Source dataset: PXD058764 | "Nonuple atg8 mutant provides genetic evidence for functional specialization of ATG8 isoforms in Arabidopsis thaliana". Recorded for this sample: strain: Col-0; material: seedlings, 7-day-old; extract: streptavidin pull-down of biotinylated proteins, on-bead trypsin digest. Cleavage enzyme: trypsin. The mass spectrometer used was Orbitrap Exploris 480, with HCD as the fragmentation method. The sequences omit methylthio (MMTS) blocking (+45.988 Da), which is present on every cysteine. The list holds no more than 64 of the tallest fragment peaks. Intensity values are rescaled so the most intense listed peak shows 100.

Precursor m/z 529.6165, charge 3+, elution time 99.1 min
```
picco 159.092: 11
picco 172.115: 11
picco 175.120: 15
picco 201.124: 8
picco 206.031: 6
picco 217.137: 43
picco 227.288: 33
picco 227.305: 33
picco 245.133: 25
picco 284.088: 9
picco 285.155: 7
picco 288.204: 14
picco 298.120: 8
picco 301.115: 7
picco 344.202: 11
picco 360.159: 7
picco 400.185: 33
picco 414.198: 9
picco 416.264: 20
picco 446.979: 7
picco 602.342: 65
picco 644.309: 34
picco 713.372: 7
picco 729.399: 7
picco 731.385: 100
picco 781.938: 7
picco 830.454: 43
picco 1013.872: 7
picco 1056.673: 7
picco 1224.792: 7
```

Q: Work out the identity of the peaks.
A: imm. W at 159.092 | y1 at 175.120 | a2 at 217.137 | b2 at 245.133 | int VGQ at 285.155 | y2 at 288.204 | int GQD at 301.115 | b3 at 344.202 | int VGQD at 400.185 | int GQDL at 414.198 | y3 at 416.264 | y4 at 602.342 | b6 at 644.309 | y5-H2O at 713.372 | y5 at 731.385 | y6 at 830.454

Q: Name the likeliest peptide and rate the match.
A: MIVGQDLVEWQIR
Conf.: 0.99
Not ruled out: -

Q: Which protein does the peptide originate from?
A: Methylcrotonoyl-CoA carboxylase subunit alpha, mitochondrial (MCCA, Q42523), residues 339 to 351 (not unique: other genes encoding it, 2).

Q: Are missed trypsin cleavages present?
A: There are none.

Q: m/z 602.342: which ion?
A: The ion y4 accounts for m/z 602.342: the last 4 residues (WQIR), charge 1+.

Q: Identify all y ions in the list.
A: y1, y2, y3, y4, y5 and y6.